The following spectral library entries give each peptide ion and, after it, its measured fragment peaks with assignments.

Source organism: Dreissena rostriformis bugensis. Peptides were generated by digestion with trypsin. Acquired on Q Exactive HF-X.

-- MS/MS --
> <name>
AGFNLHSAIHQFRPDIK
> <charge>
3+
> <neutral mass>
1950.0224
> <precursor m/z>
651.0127
  101.07  348 "a2"
  110.07  957 "imm(H)"
  120.08  1000 "imm(F)"
  129.10  899 "y1-H2O"
  130.09  330 "y1-NH3"
  136.08  433
  147.11  671 "y1"
  159.09  453
  171.11  168
  173.09  121
  175.12  251
  199.18  140
  200.10  145
  200.14  179 "int. NL-CO"
  201.12  128
  209.10  115
  218.15  269
  226.12  156
  228.13  116 "int. NL"
  246.12  161
  247.11  306
  251.15  121 "int. LH"
  260.20  719 "y2"
  262.12  134 "int. FN"
  264.13  155
  299.17  467
  376.15  114
  390.18  155 "b4"
  420.19  132
  489.30  135
  520.79  186 "y8^2"
  552.31  155
  595.30  236
  604.33  127 "y10-NH3^2"
  640.32  138 "b6"
  642.83  121
  645.31  349
  656.37  192 "y11^2"
  684.44  339
  691.36  242
  709.35  125 "b7-H2O"
  715.89  136 "y12-H2O^2"
  724.89  400 "y12^2"
  753.46  152
  759.31  159
  775.44  178 "y6"
  780.38  141 "b8-H2O"
  781.37  186 "b8-NH3"
  782.40  128
  798.39  119 "b8"
  831.41  122
  838.44  181 "y14^2"
  846.43  268 "b15^2"
  872.49  196
  877.44  193
  903.51  305 "y7"
  905.41  859
  912.47  135
  948.48  129
  1040.58  192 "y8"
  1041.56  123
  1052.54  192
  1058.48  116
  1189.58  116
Probability: 0.99

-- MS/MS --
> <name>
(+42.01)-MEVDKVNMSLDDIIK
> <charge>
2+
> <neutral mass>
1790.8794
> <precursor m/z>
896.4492
  102.06  239 "imm(E)"
  110.07  150
  120.08  312
  129.10  900 "y1-H2O"
  130.09  306 "y1-NH3"
  136.08  234
  146.06  200 "a1"
  147.11  629 "y1"
  159.09  353
  173.13  209 "int. SL-CO"
  174.06  606 "b1"
  175.12  109
  183.15  189
  187.14  120
  201.12  275 "int. SL"
  210.03  103
  211.14  109
  213.09  313
  216.10  175
  226.12  232
  227.10  102
  229.12  132 "int. EV"
  234.15  167
  244.13  275 "int. DK"
  260.20  401 "y2"
  261.16  104
  266.15  127
  277.09  110
  303.10  1000 "b2"
  312.16  221
  317.22  125
  325.19  324
  330.17  250
  343.20  147 "int. VDK"
  344.15  126 "int. EVD"
  373.28  172 "y3"
  402.17  312 "b3"
  410.48  102
  410.73  135
  424.25  122
  431.18  194
  459.21  104
  488.31  201 "y4"
  638.35  196 "y11^2"
  723.40  139
  726.34  228 "b6-H2O"
  744.36  398 "b6"
  745.37  117
  789.34  105
  803.45  246 "y7"
  820.46  691
  858.40  149 "b7"
  887.43  123 "precursor-H2O^2"
  903.42  134
  934.49  158 "y8"
  990.57  119
  1007.54  106
  1018.45  126
  1048.54  633 "y9"
  1147.60  459 "y10"
  1275.70  140 "y11"
  1351.71  109
  1390.72  159 "y12"
  1419.63  302
Probability: 0.99

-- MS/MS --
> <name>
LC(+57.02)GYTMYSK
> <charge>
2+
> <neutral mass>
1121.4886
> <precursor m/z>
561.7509
  102.06  188
  104.05  131 "imm(M)"
  110.07  491
  120.08  116
  126.06  162
  129.10  634 "y1-H2O"
  130.09  293 "y1-NH3"
  131.12  215
  136.08  1000 "imm(Y)"
  143.12  259
  147.11  510 "y1"
  155.08  93
  159.08  364
  171.08  212
  171.11  98
  175.12  202
  185.16  73
  187.07  303
  187.14  86
  189.09  85
  199.07  140
  201.12  128
  215.14  110
  226.12  269
  234.15  119 "y2"
  244.09  622
  244.13  125
  267.11  151
  270.11  80
  278.11  81
  278.15  322
  308.17  95
  315.17  76
  322.14  116 "int. GYT"
  329.18  177
  357.18  124
  374.28  135
  392.18  77
  397.21  135 "y3"
  407.19  87
  478.27  113
  489.31  114
  504.75  75
  506.26  97
  520.27  79
  577.27  147
  592.31  145
  612.29  79
  619.35  150
  629.30  92 "y5"
  652.37  360
  667.27  94
  691.35  233
  706.32  139
  755.38  141
  756.37  98
  765.45  533
  785.43  188
  849.38  200 "y7"
  892.44  86
  911.44  119
  935.56  148
  993.50  105
  1009.41  104 "y8"
Probability: 0.99

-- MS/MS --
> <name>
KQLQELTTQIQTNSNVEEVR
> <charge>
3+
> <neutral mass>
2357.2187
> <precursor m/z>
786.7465
  101.07  302 "imm(Q)"
  110.07  104
  129.10  384
  130.09  101
  136.08  214
  147.11  280
  175.12  252 "y1"
  185.09  109
  197.13  87
  212.10  122 "int. TQ-H2O"
  230.11  272 "int. TQ"
  242.15  382 "int. QL"
  274.19  339 "y2"
  292.16  93
  310.18  795
  370.24  89 "b3"
  371.19  88 "int. LQE"
  378.11  321
  403.23  173 "y3"
  409.24  117
  410.25  139
  421.24  102 "b7^2"
  449.18  197
  450.19  257
  453.76  197
  462.76  154 "b8-H2O^2"
  477.18  416
  478.18  588
  498.30  103 "b4"
  532.27  357 "y4"
  573.29  90
  579.27  89 "y10-H2O^2"
  627.35  180 "b5"
  631.34  236 "y5"
  740.43  306 "b6"
  741.42  109
  745.39  248 "y6"
  746.38  106
  823.45  101
  832.42  462 "y7"
  841.48  280 "b7"
  842.46  101
  862.51  538
  924.51  138 "b8-H2O"
  925.49  88 "b8-NH3"
  929.41  101
  942.52  192 "b8"
  946.46  579 "y8"
  1030.48  239 "y9-NH3"
  1031.47  130
  1047.51  1000 "y9"
  1052.57  158 "b9-H2O"
  1053.55  120 "b9-NH3"
  1070.58  471 "b9"
  1072.57  121
  1140.51  113
  1157.56  179 "y10-H2O"
  1158.55  426 "y10-NH3"
  1159.53  245
  1175.56  622 "y10"
  1183.66  155 "b10"
  1184.64  90
  1288.65  153 "y11"
  1289.62  126
Probability: 0.99

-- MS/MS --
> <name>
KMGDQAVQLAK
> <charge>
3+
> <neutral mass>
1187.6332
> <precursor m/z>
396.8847
  101.07  136 "imm(Q)"
  102.06  98
  104.05  69 "imm(M)"
  110.07  405
  113.07  138
  120.08  282
  129.07  102
  129.10  1000 "y1-H2O"
  130.09  229 "y1-NH3"
  136.08  305
  143.12  640
  147.11  374 "y1"
  155.12  69
  171.11  145
  173.06  56
  175.12  288
  185.09  60
  196.14  86
  197.13  89
  200.14  87 "y2-H2O"
  201.12  135 "y2-NH3"
  214.16  95
  218.15  313 "y2"
  219.15  64
  224.14  78
  228.13  193
  235.12  85
  240.13  83
  242.15  86
  249.10  69
  284.63  62
  291.17  61
  295.18  65
  296.11  110
  299.17  65 "int. QAV"
  313.19  83 "int. QLA"
  331.23  233 "y3"
  341.22  85 "int. VQL"
  366.70  95
  371.24  71
  372.15  62 "int. GDQA"
  386.18  80
  431.27  65
  432.19  188 "b4"
  441.28  190 "y4-H2O"
  442.27  369 "y4-NH3"
  449.22  277
  459.29  233 "y4"
  482.29  78
  542.23  79 "b5-H2O"
  543.21  87
  546.28  72
  558.36  218 "y5"
  560.25  114 "b5"
  560.32  110
  582.38  58
  611.32  55
  614.25  102 "b6-NH3"
  629.40  86 "y6"
  631.27  78
  631.35  152
  647.31  88
  708.38  117
  732.40  332
Probability: 0.99